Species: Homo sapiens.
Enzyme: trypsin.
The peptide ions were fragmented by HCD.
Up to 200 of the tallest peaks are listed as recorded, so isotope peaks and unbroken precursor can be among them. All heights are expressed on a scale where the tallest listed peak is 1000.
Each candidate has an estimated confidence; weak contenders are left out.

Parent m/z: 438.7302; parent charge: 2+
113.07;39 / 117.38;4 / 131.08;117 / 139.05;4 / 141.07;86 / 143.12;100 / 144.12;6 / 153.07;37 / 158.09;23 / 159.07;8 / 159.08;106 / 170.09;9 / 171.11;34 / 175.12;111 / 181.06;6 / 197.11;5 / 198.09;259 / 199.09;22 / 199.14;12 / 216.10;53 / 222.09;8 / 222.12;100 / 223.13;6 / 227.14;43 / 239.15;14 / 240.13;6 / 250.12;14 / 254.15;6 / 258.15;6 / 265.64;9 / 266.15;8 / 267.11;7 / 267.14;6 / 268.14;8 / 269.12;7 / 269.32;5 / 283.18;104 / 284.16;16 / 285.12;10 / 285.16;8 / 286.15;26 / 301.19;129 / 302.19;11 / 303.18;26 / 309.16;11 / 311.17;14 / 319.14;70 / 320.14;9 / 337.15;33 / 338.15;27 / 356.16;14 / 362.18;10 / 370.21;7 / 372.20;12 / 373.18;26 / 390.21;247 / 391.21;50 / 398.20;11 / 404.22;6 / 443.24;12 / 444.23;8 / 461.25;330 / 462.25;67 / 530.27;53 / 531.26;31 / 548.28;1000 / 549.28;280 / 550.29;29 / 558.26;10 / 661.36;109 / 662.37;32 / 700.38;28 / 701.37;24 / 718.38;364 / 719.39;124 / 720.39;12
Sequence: GTGLSASQR (confident)
Mods: none
Formula: C34H61N13O14
Mass error: -0.3 ppm
Intensity explained: 84%
Cleavages seen: 7 of 8
Measured neutral mass: 875.446 Da
Residues whose order the peaks leave open: G1-T2
Ions assigned: 131.08 a2, 141.07 b2-H2O, 143.12 int GL-CO, 144.12 int GL-CO M+1, 158.09 y1-NH3, 159.08 b2, 171.11 int GL, 175.12 y1, 198.09 b3-H2O, 199.09 b3-H2O M+1, 216.10 b3, 222.12 y4-H2O²⁺, 240.13 int GLS-H2O, 258.15 int GLS, 265.64 y5-H2O²⁺, 286.15 y2-NH3, 303.18 y2, 311.17 b4-H2O, 372.20 y3-H2O, 373.18 y3-NH3, 390.21 y3, 391.21 y3 M+1, 398.20 b5-H2O, 443.24 y4-H2O, 461.25 y4, 462.25 y4 M+1, 530.27 y5-H2O, 548.28 y5, 549.28 y5 M+1, 550.29 y5 M+2, 661.36 y6, 662.37 y6 M+1, 700.38 y7-H2O, 701.37 y7-NH3, 718.38 y7, 719.39 y7 M+1, 720.39 y7 M+2